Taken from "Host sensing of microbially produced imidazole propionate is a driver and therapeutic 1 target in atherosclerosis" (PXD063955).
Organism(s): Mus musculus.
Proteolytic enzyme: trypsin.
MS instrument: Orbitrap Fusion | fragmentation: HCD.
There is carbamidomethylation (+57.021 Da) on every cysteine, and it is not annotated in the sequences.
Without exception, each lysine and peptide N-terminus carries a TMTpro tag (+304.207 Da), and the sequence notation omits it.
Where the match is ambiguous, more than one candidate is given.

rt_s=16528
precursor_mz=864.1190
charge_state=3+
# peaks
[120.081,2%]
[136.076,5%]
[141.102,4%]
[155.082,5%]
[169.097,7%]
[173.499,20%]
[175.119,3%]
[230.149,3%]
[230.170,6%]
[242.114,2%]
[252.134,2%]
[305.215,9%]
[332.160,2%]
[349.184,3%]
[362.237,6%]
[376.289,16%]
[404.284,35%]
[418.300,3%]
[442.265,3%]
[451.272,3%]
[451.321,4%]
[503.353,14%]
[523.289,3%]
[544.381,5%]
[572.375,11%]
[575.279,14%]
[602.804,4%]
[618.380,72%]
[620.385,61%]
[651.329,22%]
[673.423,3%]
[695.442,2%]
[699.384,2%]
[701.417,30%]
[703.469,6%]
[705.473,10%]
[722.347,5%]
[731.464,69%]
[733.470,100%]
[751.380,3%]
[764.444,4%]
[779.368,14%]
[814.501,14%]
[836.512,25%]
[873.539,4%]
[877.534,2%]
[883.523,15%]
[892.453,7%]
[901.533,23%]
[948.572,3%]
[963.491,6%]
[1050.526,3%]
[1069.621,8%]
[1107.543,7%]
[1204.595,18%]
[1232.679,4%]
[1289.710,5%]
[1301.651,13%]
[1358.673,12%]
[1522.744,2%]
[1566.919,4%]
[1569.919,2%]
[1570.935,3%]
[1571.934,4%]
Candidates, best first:
1. GPLELSPAYGPPGSALGFPESSR, probability 0.99
Molecular formula: C111[13C]7H181N27[15N]2O36
Theoretical neutral mass: 2589.3400 Da
Mass error: -1.8 ppm
Intensity explained: 36%
Backbone bonds with an ion: 18 of 22
Source protein: Protein transport protein Sec16A (Sec16a, E9QAT4)
Location: 1990-2012
Taxon: Mus musculus
Measured neutral mass: 2589.335 Da
Order not fixed by the main ion series: P2-L3, P7-A8, P19-E20
What each peak is: F immonium (120.08); Y immonium (136.08); y1 (175.12); internal-PGS (242.11); internal-GPP (252.13); tag ion (305.22); y3-NH3 (332.16); y3 (349.18); b1 (362.24); internal-PPGSAL (523.29); a3 (544.38); b3 (572.38); y5 (575.28); y12++ (602.80); y13++ (651.33); a4 (673.42); b4 (701.42); y6 (722.35); y7 (779.37); b5 (814.50); a6 (873.54); b6-H2O (883.52); y8 (892.45); b6 (901.53); y9 (963.49); y10 (1050.53); b8 (1069.62); y11 (1107.54); y12 (1204.60); b9 (1232.68); b10 (1289.71); y13 (1301.65); y14 (1358.67)